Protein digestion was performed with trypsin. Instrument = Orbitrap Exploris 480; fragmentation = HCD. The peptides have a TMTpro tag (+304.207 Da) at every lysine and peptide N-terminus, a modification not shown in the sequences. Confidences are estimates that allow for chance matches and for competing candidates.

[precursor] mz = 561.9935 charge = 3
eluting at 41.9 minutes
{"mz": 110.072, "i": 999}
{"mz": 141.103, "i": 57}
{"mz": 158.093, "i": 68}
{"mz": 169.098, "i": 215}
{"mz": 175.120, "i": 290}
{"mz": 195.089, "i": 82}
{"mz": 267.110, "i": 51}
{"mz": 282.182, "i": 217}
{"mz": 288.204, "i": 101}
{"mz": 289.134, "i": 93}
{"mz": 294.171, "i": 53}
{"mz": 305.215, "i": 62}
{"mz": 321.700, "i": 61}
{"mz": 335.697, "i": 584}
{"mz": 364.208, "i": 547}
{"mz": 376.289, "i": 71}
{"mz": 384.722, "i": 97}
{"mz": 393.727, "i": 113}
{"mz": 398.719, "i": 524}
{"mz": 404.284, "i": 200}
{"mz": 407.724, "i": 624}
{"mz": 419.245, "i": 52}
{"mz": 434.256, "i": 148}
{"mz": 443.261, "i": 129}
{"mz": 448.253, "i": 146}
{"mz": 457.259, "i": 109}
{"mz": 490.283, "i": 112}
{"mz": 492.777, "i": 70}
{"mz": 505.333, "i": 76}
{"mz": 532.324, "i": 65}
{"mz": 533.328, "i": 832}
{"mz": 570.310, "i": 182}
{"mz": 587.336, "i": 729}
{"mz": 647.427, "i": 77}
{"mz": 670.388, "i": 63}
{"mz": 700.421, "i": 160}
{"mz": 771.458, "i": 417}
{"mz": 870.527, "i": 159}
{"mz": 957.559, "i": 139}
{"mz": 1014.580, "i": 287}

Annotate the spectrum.
110.072 is H immonium; 533.328 is b2; 587.336 is y5; 407.724 is b5++; 335.697 is b3++; 364.208 is b4++; 398.719 is b5-H2O++; 771.458 is y7; 175.120 is y1; 1014.580 is y10; 282.182 is internal-ALP; 169.098 is internal-PA; 404.284 is b1; 570.310 is y5-NH3; 700.421 is y6; 870.527 is y8; 448.253 is b6-H2O++; 957.559 is y9; 490.283 is y4; 457.259 is b6++; 289.134 is y2-NH3; 195.089 is internal-HG; 505.333 is a2; 376.289 is a1; 492.777 is b7++; 158.093 is y1-NH3; 670.388 is b3; 305.215 is cleaved tag; 141.103 is internal-PA-CO; 294.171 is y5++; 419.245 is y3; 267.110 is internal-EH

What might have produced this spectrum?
VEHGSVALPAIMR (0.99)

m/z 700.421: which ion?
m/z 700.421 is assigned as y6, that is, the last 6 residues (LPAIMR), charge 1+.

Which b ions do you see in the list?
b1, b2, b3, b4, b5, b6 and b7.

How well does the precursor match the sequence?
The theoretical m/z is 561.9894, which gives an error of +7.4 ppm.